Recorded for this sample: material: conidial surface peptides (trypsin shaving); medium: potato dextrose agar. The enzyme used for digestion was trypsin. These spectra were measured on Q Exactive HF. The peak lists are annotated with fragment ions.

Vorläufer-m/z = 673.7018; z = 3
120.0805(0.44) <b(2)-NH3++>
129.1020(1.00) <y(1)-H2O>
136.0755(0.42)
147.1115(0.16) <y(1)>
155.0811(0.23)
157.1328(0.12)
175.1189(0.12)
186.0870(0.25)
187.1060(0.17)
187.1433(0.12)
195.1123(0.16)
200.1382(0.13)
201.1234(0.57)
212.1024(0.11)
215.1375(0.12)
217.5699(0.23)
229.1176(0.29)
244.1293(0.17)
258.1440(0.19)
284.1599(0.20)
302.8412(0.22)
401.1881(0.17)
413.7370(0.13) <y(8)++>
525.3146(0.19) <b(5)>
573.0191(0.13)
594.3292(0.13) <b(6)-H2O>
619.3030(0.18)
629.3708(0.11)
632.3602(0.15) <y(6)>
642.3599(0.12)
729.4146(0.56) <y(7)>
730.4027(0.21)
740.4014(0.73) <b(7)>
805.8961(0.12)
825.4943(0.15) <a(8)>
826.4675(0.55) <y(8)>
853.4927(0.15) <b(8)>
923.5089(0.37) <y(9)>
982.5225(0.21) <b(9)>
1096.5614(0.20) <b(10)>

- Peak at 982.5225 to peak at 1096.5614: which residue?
  Gap 114.0389: asparagine (N), residue mass 114.0429.

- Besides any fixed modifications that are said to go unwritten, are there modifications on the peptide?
  No, none to report.

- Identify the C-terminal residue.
  Lysine, written K.

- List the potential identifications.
  RVPTASQIENPPPPLSSTK 99%

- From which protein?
  Sphingolipid long chain base-responsive protein PIL1 (IFM53868_08734, A0ABQ1B9J7, Aspergillus udagawae), residues 11 to 29 (other genes whose proteins hold it: 4).

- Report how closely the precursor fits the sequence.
  Calculation gives m/z 673.7005, hence an error of +1.9 ppm.

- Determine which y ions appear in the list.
  y1, y6, y7, y8 and y9.